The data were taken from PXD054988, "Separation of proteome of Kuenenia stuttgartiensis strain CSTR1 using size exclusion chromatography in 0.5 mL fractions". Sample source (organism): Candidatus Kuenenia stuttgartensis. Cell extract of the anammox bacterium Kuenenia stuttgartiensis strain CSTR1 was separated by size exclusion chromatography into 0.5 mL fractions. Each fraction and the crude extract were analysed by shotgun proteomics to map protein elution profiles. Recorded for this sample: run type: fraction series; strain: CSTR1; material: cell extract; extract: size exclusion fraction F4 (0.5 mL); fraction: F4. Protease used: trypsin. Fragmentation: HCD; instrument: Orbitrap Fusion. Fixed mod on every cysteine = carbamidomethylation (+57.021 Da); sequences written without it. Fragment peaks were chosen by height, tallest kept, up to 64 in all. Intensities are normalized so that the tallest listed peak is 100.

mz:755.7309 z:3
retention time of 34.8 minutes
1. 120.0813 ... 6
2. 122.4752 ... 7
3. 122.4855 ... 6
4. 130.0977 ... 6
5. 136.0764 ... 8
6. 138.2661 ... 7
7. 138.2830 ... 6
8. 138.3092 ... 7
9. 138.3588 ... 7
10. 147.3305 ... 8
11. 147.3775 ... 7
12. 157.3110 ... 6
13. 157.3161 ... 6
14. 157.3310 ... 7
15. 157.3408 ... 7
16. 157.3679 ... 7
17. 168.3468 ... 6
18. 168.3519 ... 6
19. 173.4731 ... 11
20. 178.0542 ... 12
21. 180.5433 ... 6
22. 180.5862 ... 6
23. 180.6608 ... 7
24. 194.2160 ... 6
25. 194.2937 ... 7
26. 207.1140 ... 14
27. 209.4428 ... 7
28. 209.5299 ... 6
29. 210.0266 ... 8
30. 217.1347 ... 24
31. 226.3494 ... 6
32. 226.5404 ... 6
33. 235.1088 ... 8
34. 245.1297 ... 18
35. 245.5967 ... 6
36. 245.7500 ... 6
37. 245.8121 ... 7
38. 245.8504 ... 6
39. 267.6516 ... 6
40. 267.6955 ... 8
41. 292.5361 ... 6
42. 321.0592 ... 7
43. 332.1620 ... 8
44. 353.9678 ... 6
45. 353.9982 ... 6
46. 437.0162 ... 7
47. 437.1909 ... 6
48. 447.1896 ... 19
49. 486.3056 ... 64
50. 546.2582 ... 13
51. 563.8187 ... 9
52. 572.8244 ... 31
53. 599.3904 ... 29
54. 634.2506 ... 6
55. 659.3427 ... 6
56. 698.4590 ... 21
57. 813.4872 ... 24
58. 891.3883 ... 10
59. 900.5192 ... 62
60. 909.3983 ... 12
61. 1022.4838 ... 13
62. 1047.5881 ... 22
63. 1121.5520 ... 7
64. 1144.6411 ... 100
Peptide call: AYNSSELSGIVPFSDVIPTLR
Confidence: 0.99
PTMs: none | Chemical formula: C102H161N25O33 | Mass error: +0.9 ppm | Intensity explained: 66% | Source protein: Putative gluconeogenesis factor (KsCSTR_28560, A0A2C9CKJ5) | Taxon: Kuenenia stuttgartiensis | Precursor neutral mass: 2264.171 Da | Order not fixed by the main ion series: A1-Y2, N3-G9, P18-R21
Ions assigned: imm(F) 120.08; imm(Y) 136.08; a2 207.11; int. PF-CO 217.13; b2 235.11; int. PF 245.13; int. PFS 332.16; int. PFSD 447.19; y4 486.31; int. PFSDV 546.26; y10-H2O²⁺ 563.82; y10²⁺ 572.82; y5 599.39; b6-H2O 634.25; int. PFSDVI 659.34; y6 698.46; y7 813.49; b9-H2O 891.39; y8 900.52; b9 909.40; b10 1022.48; y9 1047.59; b11 1121.55; y10 1144.64